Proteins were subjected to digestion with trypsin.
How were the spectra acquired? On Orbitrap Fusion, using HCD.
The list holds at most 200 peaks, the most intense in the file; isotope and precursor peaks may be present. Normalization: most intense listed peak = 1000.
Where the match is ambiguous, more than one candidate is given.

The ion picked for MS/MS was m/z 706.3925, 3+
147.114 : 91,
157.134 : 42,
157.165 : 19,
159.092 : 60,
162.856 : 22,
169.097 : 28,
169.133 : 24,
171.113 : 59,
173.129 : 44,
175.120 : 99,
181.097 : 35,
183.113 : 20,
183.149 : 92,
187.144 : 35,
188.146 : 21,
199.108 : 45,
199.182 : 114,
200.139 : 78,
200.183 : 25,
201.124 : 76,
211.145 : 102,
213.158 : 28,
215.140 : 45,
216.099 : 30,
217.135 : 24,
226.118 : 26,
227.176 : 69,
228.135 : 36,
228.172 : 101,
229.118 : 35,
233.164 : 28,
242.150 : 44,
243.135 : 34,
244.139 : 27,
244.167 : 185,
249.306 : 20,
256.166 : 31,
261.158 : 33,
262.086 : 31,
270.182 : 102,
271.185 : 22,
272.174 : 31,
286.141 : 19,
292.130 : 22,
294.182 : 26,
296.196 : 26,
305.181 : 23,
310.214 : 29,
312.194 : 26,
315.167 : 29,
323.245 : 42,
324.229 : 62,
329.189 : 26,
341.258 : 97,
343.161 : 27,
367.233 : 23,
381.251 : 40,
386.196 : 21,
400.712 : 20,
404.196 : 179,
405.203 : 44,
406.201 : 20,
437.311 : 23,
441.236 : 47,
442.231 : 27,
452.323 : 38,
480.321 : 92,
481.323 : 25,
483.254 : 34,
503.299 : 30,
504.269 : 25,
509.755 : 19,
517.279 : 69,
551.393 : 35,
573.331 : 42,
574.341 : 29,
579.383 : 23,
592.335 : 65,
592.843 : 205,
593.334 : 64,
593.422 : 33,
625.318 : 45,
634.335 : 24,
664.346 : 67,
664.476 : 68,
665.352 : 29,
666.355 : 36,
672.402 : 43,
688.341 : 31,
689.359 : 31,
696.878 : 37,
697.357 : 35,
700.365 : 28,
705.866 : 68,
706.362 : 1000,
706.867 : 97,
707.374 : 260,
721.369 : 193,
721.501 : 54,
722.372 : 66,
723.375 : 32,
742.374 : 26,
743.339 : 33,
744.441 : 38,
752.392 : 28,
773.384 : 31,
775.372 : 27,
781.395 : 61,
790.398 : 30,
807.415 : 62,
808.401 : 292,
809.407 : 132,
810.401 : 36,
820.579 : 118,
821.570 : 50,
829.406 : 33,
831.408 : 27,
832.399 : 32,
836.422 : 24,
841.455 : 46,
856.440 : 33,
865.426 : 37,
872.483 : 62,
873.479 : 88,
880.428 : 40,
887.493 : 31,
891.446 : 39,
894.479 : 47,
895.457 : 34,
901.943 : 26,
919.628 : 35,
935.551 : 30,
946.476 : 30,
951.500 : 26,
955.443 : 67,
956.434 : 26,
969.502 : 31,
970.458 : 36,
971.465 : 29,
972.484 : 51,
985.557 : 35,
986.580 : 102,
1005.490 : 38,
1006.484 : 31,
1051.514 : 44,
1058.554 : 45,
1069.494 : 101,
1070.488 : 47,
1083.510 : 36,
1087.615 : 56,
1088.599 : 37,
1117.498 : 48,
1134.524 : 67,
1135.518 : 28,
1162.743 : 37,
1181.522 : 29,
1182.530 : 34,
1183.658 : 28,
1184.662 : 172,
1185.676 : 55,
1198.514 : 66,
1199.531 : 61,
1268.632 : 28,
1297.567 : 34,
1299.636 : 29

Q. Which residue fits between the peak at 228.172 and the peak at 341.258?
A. The peaks are 113.086 apart, matching leucine or isoleucine (L/I) with residue mass 113.084.

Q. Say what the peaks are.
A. 147.114 is y1 +K | 244.167 is y2 +P | 404.196 is y3 +C[Carbamidomethyl] | 517.279 is y4 +I | 664.346 is y5 +F | 721.369 is y6 +G | 808.401 is y7 +S | 955.443 is y8 +M[Oxidation] | 1069.494 is y9 +N | 1198.514 is y10 +E | 1297.567 is y11 +V | 228.172 is b2 +VK | 341.258 is b3 +L | 551.393 is b5 +PI | 664.476 is b6 +I | 721.501 is b7 +G | 820.579 is b8 +V | 919.628 is b9 +V | 1162.743 is b11 +EN | 790.398 is y7-H2O | 891.446 is y8-CH4SO | 1005.490 is y9-CH4SO | 1134.524 is y10-CH4SO | 775.372 is y14-NH3^2+ | 880.428 is y16-NH3^2+ | 211.145 is b2-NH3 | 323.245 is b3-H2O | 324.229 is b3-NH3 | 256.166 is int GVV | 270.182 is int IGV | 292.130 is int SGF | 343.161 is int VEN | 381.251 is int PIIG | 437.311 is int LPII | 442.231 is int VVEN | 452.323 is int KLPI | 480.321 is int PIIGV | 579.383 is int PIIGVV | 271.185 is int IGV isotope | 405.203 is y3 isotope | 481.323 is int PIIGV isotope | 665.352 is y5 isotope | 722.372 is y6 isotope | 723.375 is y6 2nd isotope | 809.407 is y7 isotope | 1006.484 is y9-CH4SO isotope | 1070.488 is y9 isotope | 1135.518 is y10-CH4SO isotope

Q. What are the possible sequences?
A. VKLPIIGVVENM[Oxidation]SGFIC[Carbamidomethyl]PK (prob. 99%)

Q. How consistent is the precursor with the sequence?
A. m/z calculated: 706.3881. Resulting error: +6.2 ppm.

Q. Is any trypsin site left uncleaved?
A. 1 found, after K2.

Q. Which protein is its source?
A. Cytosolic Fe-S cluster assembly factor NUBP1 (NUBP1, P53384), residues 219 to 237.